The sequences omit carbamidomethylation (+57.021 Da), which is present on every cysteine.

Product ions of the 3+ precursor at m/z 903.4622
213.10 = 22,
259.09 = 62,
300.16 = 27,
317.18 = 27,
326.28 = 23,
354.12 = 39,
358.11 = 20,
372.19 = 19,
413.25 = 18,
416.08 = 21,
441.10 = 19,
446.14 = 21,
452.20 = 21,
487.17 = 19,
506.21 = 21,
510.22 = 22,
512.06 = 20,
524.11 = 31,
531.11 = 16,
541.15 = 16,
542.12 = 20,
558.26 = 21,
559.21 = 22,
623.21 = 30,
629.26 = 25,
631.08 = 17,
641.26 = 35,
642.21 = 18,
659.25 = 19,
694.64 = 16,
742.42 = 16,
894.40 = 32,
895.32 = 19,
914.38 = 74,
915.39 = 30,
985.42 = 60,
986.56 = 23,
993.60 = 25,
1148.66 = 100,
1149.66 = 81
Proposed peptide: SGGPFISQNCAALPDSLVESILFGTK (prob. 0.60)
Precursor neutral mass: 2707.365 Da
Marked peaks:
894.40 → y8
993.60 → y9
559.21 → b6
446.14 → b5
452.20 → y4
895.32 → y8 M+1
541.15 → b6-H2O

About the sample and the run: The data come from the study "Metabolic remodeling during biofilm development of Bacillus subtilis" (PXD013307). Derived from Bacillus subtilis subsp. subtilis NCIB 3610 = ATCC 6051 = DSM 10. Proteolytic enzyme: trypsin. Peptide fragmentation: HCD. Fragment masses are of low resolution, good to about 0.5 m/z.